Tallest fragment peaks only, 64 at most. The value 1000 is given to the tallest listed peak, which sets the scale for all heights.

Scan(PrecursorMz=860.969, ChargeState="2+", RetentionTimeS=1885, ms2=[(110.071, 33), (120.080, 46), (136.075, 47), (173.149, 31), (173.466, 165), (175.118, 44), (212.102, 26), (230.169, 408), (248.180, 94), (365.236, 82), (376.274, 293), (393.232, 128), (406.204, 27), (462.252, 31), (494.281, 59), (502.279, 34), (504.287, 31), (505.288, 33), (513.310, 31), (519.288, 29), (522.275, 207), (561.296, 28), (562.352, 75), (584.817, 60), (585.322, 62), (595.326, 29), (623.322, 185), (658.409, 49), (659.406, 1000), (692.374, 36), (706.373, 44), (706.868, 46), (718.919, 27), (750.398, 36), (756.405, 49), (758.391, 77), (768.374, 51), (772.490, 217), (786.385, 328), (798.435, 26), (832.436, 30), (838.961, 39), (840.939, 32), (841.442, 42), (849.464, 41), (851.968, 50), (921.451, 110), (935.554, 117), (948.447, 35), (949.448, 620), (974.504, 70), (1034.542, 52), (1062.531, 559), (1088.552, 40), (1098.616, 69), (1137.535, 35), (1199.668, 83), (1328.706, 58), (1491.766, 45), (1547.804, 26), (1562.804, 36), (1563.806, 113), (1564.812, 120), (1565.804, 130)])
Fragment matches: 376.274 (y1 +K[TMT6plex]) | 562.352 (y2 +W) | 659.406 (y3 +P) | 772.490 (y4 +L) | 935.554 (y5 +Y) | 1098.616 (y6 +Y) | 1199.668 (y7 +T) | 1328.706 (y8 +E) | 393.232 (b1 +[TMT6plex]-Y) | 522.275 (b2 +E) | 623.322 (b3 +T) | 786.385 (b4 +Y) | 949.448 (b5 +Y) | 1062.531 (b6 +L) | 768.374 (b4-H2O) | 365.236 (a1) | 494.281 (a2) | 595.326 (a3) | 758.391 (a4) | 921.451 (a5) | 1034.542 (a6) | 851.968 (precursor-H2O^2+) | 136.075 (imm. Y) | 230.169 (tag ion)
Candidates: {"[TMT6plex]-YETYYLPWK[TMT6plex]": 0.99}
Formula: C80[13C]8H123N13[15N]2O20
Monoisotopic mass: 1719.9278 Da
Matched intensity: 72%
Cleavages seen: 8 of 8
Species: Chaetomium thermophilum
Residues the ladder does not order: none

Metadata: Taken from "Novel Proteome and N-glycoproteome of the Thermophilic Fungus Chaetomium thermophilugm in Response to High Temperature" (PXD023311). The sample was sourced from Thermochaetoides thermophila. Sample conditions: strain: CGMCC 3.17990; material: mycelium; medium: CCM medium; time: 3 days growth; temperature: 30, 50 and 55 °C mixed in one TMT set; fraction: 17. The digestion used trypsin. These are HCD spectra acquired on Q Exactive Plus.